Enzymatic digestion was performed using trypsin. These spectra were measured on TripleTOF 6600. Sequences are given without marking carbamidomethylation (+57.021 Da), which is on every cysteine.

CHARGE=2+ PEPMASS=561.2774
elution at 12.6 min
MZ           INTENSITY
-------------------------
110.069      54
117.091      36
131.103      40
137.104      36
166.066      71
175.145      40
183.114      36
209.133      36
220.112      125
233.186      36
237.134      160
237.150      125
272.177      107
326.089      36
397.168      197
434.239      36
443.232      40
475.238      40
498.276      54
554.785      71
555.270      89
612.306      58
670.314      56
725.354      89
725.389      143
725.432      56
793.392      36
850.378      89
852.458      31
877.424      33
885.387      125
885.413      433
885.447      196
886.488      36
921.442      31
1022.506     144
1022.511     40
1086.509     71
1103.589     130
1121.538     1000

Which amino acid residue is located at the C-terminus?
Arginine (R)

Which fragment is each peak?
272.177 [y2+], 498.276 [y4+], 555.270 [y5+], 612.306 [y6+], 725.389 [y7+], 885.413 [y8+], 443.232 [y8++], 1022.506 [y9+], 237.134 [b2+], 397.168 [b3+], 850.378 [b8+], 209.133 [a2+], 1121.538 [p+], 110.069 [imm. H]

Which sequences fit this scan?
1. VHCLGGPEPR (0.99)